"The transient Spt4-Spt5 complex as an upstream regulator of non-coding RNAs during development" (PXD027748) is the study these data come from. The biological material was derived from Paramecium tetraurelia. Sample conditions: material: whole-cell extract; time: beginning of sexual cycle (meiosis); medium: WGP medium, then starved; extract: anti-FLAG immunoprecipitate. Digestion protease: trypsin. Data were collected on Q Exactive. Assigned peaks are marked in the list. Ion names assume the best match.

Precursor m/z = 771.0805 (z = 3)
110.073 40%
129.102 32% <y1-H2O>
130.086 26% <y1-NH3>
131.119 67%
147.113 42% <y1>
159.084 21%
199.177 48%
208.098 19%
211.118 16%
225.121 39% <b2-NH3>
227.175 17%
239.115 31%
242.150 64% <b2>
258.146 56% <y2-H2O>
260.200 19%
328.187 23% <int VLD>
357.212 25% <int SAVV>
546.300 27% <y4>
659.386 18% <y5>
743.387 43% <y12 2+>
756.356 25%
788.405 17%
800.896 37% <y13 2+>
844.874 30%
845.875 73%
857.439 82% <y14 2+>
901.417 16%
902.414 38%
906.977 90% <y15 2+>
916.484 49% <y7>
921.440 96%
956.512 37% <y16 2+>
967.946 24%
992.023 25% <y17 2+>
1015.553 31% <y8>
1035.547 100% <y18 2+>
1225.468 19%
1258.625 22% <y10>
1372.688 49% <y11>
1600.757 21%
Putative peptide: LQSAVVLDINNEVQEIRNEK
Match probability: 0.99
Chemical formula: C98H167N29O35
Calculated monoisotopic mass: 2310.2179 Da
Precursor error: +0.7 ppm
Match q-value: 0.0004
Source protein: KOW domain-containing protein (GSPATT00023145001, A0E3V5)
Location: 454-473
Observed mass: 2310.220 Da
Residues the ladder does not order: L1-Q2, N11-E12, Q14-E15, R17-E19